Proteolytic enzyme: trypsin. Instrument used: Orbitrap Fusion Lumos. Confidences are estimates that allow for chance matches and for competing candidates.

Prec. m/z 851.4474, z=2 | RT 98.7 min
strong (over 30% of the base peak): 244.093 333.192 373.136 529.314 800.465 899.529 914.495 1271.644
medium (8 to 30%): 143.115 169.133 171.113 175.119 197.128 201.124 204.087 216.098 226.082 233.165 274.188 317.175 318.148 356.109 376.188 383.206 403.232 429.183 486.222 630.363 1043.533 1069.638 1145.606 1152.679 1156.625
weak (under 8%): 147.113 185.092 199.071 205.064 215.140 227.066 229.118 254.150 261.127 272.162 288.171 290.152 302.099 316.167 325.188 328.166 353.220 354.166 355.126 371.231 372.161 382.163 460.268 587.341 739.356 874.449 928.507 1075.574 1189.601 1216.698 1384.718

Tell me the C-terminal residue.
It is lysine (K).

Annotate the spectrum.
147.11 is y1, 333.19 is y2, 529.31 is y4, 630.36 is y5, 800.47 is y7, 899.53 is y8, 1069.64 is y10, 244.09 is b2, 373.14 is b3, 486.22 is b4, 316.17 is y2-17, 1152.68 is y11-64, 226.08 is b2-18, 227.07 is b2-17, 355.13 is b3-18, 356.11 is b3-17, 216.10 is a2, 169.13 is internal PV-28, 171.11 is internal GI, 197.13 is internal PV, 205.06 is internal M[Oxidation]G, 215.14 is internal LT, 254.15 is internal GLT-18, 261.13 is internal LM[Oxidation], 272.16 is internal GLT, 318.15 is internal LM[Oxidation]G, 371.23 is internal VGLT, 383.21 is internal PVW

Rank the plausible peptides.
NEELM[Oxidation]GIVGLTPVWK 99%

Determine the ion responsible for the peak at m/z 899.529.
Assignment for m/z 899.529: y8, i.e. the last 8 residues (VGLTPVWK), charge 1+.

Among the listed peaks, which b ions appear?
b2, b3 and b4.

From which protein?
Glutamate dehydrogenase (g.30546, A0A1B6F7Z4, Cuerna arida), residues 271 to 285.